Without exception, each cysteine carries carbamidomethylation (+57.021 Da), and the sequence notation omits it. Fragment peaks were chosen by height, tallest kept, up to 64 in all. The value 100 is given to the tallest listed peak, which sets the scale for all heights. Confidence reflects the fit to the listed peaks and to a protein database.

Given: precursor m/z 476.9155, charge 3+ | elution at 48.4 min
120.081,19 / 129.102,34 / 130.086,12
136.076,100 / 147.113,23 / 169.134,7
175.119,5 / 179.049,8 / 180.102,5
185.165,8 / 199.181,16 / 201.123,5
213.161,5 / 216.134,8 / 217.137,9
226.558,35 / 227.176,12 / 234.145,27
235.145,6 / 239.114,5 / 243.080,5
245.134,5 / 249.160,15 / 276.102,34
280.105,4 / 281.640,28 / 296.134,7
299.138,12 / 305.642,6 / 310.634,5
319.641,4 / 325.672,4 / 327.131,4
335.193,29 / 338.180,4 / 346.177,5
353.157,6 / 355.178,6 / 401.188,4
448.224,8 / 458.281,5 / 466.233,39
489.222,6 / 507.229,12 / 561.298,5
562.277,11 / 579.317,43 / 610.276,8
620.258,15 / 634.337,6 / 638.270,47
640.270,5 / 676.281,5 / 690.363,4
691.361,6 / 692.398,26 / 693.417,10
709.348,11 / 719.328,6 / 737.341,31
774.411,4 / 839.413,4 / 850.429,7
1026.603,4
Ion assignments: y1-H2O at 129.102 | y1-NH3 at 130.086 | y1 at 147.113 | int(VI-CO) at 185.165 | int(II-CO) at 199.181 | int(VI) at 213.161 | y2-H2O at 216.134 | int(IM-CO) at 217.137 | int(II) at 227.176 | y2 at 234.145 | int(IM) at 245.134 | b3 at 296.134 | b7-H2O^2+ at 310.634 | b7^2+ at 319.641 | y3 at 335.193 | int(IMT) at 346.177 | b4 at 353.157 | y4-H2O at 448.224 | y4 at 466.233 | b6-H2O at 489.222 | b6 at 507.229 | y5 at 579.317 | a7 at 610.276 | b7-H2O at 620.258 | b7 at 638.270 | y6 at 692.398 | a8 at 709.348 | b8-H2O at 719.328 | b8 at 737.341 | b9 at 850.429
Sequence: TGHGPGMVIIMTSK [99%]
Modified residues: none
Error: -1.3 ppm
Intensity explained: 55%
Taxon: Fervidobacterium changbaicum

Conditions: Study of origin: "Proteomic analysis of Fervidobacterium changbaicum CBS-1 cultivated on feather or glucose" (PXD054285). The analysed material came from Fervidobacterium changbaicum. Sample conditions: strain: CBS-1; genome: CP026721. Enzyme used for proteolysis: trypsin. The peptides were measured on Orbitrap Exploris 480.